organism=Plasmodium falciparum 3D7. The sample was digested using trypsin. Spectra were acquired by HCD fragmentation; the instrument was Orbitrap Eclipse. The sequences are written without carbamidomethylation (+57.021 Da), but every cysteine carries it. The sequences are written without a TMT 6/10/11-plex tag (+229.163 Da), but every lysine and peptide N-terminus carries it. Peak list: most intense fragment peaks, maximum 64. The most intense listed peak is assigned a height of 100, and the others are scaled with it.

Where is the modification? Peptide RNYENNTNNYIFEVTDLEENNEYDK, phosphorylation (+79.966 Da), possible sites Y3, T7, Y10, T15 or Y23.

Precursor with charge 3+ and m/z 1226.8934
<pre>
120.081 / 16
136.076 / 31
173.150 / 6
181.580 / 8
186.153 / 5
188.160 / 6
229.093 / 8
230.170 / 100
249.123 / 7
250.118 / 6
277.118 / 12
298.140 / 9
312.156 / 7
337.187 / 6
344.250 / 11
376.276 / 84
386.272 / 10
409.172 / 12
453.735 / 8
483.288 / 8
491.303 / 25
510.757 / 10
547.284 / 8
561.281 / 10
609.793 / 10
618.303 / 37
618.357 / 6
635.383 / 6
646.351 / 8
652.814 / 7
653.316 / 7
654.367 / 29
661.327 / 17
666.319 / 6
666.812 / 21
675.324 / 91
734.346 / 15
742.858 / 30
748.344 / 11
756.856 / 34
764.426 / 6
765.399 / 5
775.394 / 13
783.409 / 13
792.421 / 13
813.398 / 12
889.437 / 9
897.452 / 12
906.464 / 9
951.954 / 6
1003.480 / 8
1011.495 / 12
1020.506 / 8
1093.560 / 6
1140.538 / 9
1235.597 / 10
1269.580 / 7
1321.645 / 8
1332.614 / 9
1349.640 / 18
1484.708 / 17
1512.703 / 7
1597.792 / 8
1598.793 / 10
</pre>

The position is T15, as in RNYENNTNNYIFEVT[Phospho]DLEENNEYDK. Evidence: b10^2+ at 756.856, b11^2+ at 813.398 and b10 at 1512.703. Fits T15. Does not fit Y10. The ions b8^2+ at 618.303, b9^2+ at 675.324 and b10^2+ at 756.856 fit T15 and not T7. Checked against y3 at 654.367, y4 at 783.409 and y5 at 897.452: T15 fits, no fit for Y23.

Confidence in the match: 99%
Annotated peaks:
ion	m/z
y1	376.276
y2	491.303
y3	654.367
y4	783.409
y5	897.452
y6	1011.495
y7	1140.538
y8	1269.580
b1	386.272
b4	792.421
b5	906.464
b5^2+	453.735
b6	1020.506
b6^2+	510.757
b7^2+	561.281
b8	1235.597
b8^2+	618.303
b9	1349.640
b9^2+	675.324
b10	1512.703
b10^2+	756.856
b11^2+	813.398
y4-H2O	765.399
b2-NH3	483.288
b3-NH3	646.351
b4-NH3	775.394
b5-NH3	889.437
b6-NH3	1003.480
b8-NH3^2+	609.793
b9-NH3	1332.614
b9-H2O^2+	666.319
b9-NH3^2+	666.812
b10-NH3^2+	748.344
a3	635.383
a4	764.426
a9	1321.645
a10	1484.708
internal-NN	229.093
internal-FE-CO	249.123
internal-FE	277.118
imm(F)	120.081
imm(Y)	136.076
cleaved tag	230.170